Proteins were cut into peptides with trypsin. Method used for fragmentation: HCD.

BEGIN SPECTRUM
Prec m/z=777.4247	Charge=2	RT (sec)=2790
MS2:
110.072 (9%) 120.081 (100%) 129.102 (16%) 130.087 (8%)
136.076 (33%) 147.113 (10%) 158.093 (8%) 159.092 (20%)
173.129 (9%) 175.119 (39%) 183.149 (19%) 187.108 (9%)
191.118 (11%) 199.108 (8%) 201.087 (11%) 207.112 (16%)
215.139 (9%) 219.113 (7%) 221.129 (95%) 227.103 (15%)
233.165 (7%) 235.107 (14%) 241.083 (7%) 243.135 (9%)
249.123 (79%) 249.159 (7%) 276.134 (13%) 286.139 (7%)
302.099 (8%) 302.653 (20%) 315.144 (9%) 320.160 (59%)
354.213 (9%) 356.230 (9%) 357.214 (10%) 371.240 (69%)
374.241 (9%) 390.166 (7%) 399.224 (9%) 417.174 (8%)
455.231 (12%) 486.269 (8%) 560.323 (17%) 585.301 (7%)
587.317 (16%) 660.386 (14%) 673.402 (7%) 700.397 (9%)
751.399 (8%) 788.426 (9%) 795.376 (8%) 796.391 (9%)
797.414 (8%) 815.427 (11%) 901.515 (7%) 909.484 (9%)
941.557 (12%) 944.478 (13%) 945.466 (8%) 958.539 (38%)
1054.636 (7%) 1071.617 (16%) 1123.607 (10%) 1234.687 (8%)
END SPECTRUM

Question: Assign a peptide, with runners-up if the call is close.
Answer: TFAYIGLDLWQVK
Match probability: 0.99

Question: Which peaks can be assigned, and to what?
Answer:
147.113,y_1 +K
374.241,y_3 +QV
560.323,y_4 +W
673.402,y_5 +L
788.426,y_6 +D
901.515,y_7 +L
958.539,y_8 +G
1071.617,y_9 +I
1234.687,y_10 +Y
249.123,b_2 +TF
320.160,b_3 +A
129.102,y_1-18
130.087,y_1-17
356.230,y_3-18
357.214,y_3-17
221.129,a_2
191.118,internal-FA-28
207.112,internal-AY-28
219.113,internal-FA
235.107,internal-AY
286.139,internal-GLD
315.144,internal-WQ
399.224,internal-IGLD
120.081,immonium F
136.076,immonium Y
159.092,immonium W

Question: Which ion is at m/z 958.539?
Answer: For m/z 958.539, the assignment is y_8: the last 8 residues (GLDLWQVK), charge 1+.